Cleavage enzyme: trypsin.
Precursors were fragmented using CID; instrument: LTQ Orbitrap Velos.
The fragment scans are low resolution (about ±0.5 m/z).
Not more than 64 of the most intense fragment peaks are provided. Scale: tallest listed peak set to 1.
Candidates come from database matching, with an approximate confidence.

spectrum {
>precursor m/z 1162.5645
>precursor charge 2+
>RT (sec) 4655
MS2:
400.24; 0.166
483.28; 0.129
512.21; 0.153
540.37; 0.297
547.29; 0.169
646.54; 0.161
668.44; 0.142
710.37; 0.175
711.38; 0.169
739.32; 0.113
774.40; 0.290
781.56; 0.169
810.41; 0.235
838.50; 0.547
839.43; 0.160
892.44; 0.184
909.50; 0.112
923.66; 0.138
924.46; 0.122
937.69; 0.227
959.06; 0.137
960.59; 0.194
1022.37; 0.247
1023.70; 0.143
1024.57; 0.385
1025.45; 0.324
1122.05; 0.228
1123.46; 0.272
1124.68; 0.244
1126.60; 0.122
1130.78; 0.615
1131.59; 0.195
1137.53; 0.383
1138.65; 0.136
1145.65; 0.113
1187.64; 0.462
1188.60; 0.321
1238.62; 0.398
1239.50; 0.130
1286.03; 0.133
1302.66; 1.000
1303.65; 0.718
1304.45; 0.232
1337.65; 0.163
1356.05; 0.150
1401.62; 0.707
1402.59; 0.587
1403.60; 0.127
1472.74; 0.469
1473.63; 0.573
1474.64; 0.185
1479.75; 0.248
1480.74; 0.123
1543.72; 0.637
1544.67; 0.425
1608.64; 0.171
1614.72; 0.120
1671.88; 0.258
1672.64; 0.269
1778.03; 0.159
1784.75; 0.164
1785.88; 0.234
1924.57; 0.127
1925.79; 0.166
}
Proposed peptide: LPDDVLQAAVDYSVQYM[Oxidation]PQR 99%
PTMs: oxidation on M17
Elemental formula: C102H158N26O34S
Calculated monoisotopic mass: 2323.1154 Da
Matched intensity: 51%
Backbone bonds with an ion: 13 of 19
Fragment ions: y3 (400.24), b5 (540.37), y4 (547.29), y5 (710.37), b7 (781.56), y6 (838.50), y6 iso1 (839.43), b9 (923.66), y7 (937.69), y8 (1024.57), b11 (1137.53), b11 iso1 (1138.65), y9 (1187.64), y9 iso1 (1188.60), y10 (1302.66), y10 iso1 (1303.65), y11 (1401.62), y11 iso1 (1402.59), y12 (1472.74), y13 (1543.72), y13 iso1 (1544.67), y14 (1671.88), b16 (1778.03)